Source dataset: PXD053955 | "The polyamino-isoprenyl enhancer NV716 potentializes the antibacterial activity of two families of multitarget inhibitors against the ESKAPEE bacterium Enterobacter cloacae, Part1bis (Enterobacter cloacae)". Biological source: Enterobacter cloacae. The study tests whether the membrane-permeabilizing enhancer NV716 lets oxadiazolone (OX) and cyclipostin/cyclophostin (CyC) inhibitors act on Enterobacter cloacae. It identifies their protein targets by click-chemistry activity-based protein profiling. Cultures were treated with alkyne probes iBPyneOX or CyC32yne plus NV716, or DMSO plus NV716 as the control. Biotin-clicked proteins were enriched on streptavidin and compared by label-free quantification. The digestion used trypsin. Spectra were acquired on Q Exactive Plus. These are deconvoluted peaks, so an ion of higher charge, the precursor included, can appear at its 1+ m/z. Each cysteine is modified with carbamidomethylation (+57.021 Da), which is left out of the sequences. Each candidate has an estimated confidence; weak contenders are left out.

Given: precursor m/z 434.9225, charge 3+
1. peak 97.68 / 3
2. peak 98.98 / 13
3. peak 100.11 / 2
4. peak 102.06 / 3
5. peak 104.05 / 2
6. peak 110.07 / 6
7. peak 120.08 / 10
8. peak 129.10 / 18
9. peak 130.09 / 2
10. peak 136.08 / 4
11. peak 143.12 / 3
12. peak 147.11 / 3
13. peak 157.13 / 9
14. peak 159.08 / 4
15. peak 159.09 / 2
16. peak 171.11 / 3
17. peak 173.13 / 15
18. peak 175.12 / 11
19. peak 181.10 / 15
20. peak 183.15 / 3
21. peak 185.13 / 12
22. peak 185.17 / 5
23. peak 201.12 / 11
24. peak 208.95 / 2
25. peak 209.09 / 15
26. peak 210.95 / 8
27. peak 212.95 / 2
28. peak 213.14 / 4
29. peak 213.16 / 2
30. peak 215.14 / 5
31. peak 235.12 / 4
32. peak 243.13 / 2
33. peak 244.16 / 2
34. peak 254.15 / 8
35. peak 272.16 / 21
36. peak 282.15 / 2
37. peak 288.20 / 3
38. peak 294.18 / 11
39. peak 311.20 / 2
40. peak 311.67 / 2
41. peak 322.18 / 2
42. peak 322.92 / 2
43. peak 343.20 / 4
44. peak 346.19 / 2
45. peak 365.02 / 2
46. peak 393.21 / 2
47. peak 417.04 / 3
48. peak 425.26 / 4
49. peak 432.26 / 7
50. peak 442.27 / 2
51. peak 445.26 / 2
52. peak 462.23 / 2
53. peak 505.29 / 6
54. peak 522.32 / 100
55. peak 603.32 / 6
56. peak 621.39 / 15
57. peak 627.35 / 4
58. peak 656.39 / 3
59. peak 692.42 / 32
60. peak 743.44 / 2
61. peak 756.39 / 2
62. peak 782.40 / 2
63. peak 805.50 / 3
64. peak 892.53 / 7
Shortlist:
* EPLASLAVPHLR (prob. 99%)
Chemical formula: C59H99N17O16 | Monoisotopic mass: 1301.7456 Da | Bond coverage: 8 of 11 | From protein: Pimeloyl-[acyl-carrier protein] methyl ester esterase (bioH, A0A7H8UC25) | Protein positions: 190-201 | Precursor neutral mass: 1301.746 Da | Order not shown by the fragments: E1-A4
Labelled peaks: 102.06: a1 | 110.07: H immonium | 143.12: internal-AV-CO | 157.13: internal-LA-CO | 159.08: internal-AS | 171.11: internal-AV | 173.13: internal-SL-CO | 175.12: y1 | 185.13: internal-LA | 201.12: internal-SL | 209.09: b2-H2O | 213.14: y3++ | 235.12: internal-PH | 254.15: internal-LAS-H2O | 272.16: internal-LAS | 288.20: y2 | 311.20: y5++ | 322.18: b3-H2O | 343.20: internal-ASLA | 393.21: b4-H2O | 425.26: y3 | 505.29: y4-NH3 | 522.32: y4 | 621.39: y5 | 692.42: y6 | 805.50: y7 | 892.53: y8